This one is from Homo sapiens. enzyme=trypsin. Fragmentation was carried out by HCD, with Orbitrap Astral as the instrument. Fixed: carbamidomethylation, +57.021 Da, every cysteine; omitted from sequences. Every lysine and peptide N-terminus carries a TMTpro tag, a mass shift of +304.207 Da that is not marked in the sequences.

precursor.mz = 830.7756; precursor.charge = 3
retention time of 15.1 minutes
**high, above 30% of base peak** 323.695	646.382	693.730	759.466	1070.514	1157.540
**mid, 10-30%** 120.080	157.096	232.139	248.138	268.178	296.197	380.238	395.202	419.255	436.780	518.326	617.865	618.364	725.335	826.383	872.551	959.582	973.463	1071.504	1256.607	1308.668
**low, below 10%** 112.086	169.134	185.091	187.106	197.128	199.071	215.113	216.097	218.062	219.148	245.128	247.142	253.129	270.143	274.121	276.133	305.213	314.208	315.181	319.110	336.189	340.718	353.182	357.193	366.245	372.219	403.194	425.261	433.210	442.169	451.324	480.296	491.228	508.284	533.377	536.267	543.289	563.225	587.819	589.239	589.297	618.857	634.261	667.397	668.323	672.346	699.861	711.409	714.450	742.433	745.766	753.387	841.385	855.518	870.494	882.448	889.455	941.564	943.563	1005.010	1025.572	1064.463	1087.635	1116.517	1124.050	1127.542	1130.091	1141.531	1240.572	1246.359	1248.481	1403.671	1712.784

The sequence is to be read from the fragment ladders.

A precursor at m/z 830.7756 with charge 3+ means a neutral mass of 2489.305 Da.

The y-ion series, read from the C-terminus, with a start of 19.018 (water plus a proton):
y2 232.139: +213.121 = a gap that fits G + R, or N + V (order open)
y3 395.202: +163.063 = Y
y4 508.284: +113.082 = L/I
y5 668.323: +160.039 = C(+57.02)
y6 725.335: +57.012 = G
y7 826.383: +101.048 = T
y8 973.463: +147.080 = F
y9 1070.514: +97.051 = P
y10 1157.540: +87.026 = S
y11 1256.607: +99.067 = V
y12 1403.671: +147.064 = F
From the last y ion up to MH+: 1086.64 = a stretch of undetermined residues

Series: b; read from: N-terminus; start: a proton (1.007):
b1 419.255: +418.248 = N with the terminal +304.21
b2 518.326: +99.071 = V
b3 646.382: +128.056 = Q
b4 759.466: +113.084 = L/I
b5 872.551: +113.085 = L/I
b6 959.582: +87.031 = S
b7 1087.635: +128.053 = Q

From these steps alone: NVQLLSQFVSPFTGCLY[gap 213.121]. Mass does not tell L from I, so L stands for either.

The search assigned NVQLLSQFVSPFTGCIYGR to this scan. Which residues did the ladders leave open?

GR accounts for the 213.121 gap (calc. 213.123).
Total: 2489.306 Da calculated, 2489.305 Da from the precursor.

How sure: very high
Ion assignments: y2 (232.139) | y3 (395.202) | y4 (508.284) | y5 (668.323) | y6 (725.335) | y7 (826.383) | y8 (973.463) | y9 (1070.514) | y10 (1157.540) | y11 (1256.607) | y12 (1403.671) | b1 (419.255) | b2 (518.326) | b3 (646.382) | b4 (759.466) | b5 (872.551) | b6 (959.582) | b7 (1087.635) | y2-NH3 (215.113) | b4-NH3 (742.433) | b5-NH3 (855.518) | b6-H2O (941.564) | int. SP-CO (157.096) | int. SP (185.091) | int. VS (187.106) | int. SQ (216.097) | int. FV-CO (219.148) | int. PF (245.128) | int. FV (247.142) | int. QF-CO (248.138) | int. CI (274.121) | int. QF (276.133) | int. LLS-H2O (296.197) | int. LLS (314.208) | int. PFTG (403.194) | int. SPFT (433.210) | int. PFTGC (563.225) | R-NH3 immonium (112.086) | F immonium (120.080) | intact tag (305.213)